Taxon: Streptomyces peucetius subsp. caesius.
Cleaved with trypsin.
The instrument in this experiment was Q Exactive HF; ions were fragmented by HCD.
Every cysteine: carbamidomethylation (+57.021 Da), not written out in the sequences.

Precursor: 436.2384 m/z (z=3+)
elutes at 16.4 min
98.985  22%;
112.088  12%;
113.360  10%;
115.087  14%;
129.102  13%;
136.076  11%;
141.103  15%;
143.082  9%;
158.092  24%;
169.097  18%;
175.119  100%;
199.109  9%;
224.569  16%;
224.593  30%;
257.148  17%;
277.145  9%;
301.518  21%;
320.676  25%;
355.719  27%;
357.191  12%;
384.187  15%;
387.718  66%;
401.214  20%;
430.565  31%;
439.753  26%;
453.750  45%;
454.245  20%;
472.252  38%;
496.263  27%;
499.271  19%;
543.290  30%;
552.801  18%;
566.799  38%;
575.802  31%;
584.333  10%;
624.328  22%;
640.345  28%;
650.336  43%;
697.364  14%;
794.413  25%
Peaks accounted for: imm(R-NH3) 112.088, internal AA-CO 115.087, internal PA-CO 141.103, internal AA 143.082, y1-NH3 158.092, internal PA 169.097, y1 175.119, b4^2 257.148, y6^2 320.676, b3 357.191, y3-NH3 384.187, y3 401.214, precursor-NH3^3 430.565, b9^2 453.750, y4-H2O 454.245, y4 472.252, b4-NH3 496.263, y5 543.290, b11^2 566.799, y11^2 575.802, y6 640.345, b6-NH3 650.336, y7 697.364, y8 794.413
Interpretation: RAERPGPAAPER
Estimated confidence: 99%
Formula: C54H91N21O17; Mass error: +2.4 ppm; Explained intensity: 67%; Cleavages seen: 9 of 11; Residues whose order the peaks leave open: A2-E3, P10-E11